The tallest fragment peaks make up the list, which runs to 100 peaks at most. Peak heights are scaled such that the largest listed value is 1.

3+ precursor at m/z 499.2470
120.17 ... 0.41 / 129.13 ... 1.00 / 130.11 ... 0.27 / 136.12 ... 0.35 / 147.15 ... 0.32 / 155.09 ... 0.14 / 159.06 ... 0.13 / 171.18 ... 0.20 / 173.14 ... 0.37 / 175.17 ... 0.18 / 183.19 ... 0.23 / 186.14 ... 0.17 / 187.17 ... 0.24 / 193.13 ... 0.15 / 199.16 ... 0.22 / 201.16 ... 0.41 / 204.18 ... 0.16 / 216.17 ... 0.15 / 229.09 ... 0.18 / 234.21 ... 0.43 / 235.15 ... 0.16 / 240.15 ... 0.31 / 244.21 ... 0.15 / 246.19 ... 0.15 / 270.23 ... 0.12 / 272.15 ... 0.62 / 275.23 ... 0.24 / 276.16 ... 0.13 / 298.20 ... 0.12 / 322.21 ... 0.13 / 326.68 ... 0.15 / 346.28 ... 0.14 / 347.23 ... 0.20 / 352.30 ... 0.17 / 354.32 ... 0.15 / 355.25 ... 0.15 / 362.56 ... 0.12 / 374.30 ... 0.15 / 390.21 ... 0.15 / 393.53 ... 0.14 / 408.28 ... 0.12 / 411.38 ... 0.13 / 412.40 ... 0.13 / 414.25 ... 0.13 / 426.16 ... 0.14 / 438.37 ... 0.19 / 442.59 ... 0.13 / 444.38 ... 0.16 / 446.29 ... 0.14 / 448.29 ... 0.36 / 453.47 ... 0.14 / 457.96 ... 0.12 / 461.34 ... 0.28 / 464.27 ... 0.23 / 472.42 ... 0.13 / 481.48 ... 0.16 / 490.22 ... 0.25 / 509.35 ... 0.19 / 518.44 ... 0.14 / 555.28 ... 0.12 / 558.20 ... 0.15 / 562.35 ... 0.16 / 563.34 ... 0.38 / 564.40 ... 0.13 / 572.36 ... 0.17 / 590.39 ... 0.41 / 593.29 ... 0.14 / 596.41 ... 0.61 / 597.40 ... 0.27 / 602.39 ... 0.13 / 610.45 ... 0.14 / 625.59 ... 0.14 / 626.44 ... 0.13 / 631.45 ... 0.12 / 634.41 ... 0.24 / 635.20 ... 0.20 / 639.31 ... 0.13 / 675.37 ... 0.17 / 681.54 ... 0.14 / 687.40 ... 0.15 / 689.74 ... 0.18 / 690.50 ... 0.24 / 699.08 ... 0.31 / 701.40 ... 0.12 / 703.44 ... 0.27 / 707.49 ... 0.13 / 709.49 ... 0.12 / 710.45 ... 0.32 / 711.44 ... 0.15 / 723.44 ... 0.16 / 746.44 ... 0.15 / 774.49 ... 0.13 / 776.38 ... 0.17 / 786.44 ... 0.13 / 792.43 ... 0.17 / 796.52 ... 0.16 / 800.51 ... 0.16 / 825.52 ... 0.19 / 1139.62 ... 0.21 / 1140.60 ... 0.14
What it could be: {"VEKGQEDFDTISK": 0.99}
Mods: none
Elemental formula: C64H102N16O25
Precursor error: -0.7 ppm
Share of listed intensity explained: 32%
Bonds covered: 12 of 12
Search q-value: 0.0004
Protein: Sorting nexin-2 (A0A913Y7U5)
Location: 417-429
Organism: Exaiptasia diaphana
Measured neutral mass: 1494.719 Da
Order not shown by the fragments: none
Marked peaks:
immonium F: 120.17
y1-H2O: 129.13
y1: 147.15
a2: 201.16
y2-H2O: 216.17
b2: 229.09
y2: 234.21
b5^2: 272.15
y3: 347.23
b4: 414.25
y4: 448.29
y5: 563.34
y5 13C: 564.40
y11^2: 634.41
b12^2: 675.37
y12^2: 699.08
y6: 710.45
y6 13C: 711.44
b7: 786.44
y7: 825.52
y10: 1139.62
y10 13C: 1140.60

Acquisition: The sample material stems from Exaiptasia diaphana. Conditions of this sample: material: host tissue fraction (symbionts removed). Enzymatic digestion was performed using trypsin. Mass spectrometer Orbitrap Fusion Lumos, fragmentation HCD. Fragments were measured at unit resolution, so match them within 0.5 m/z.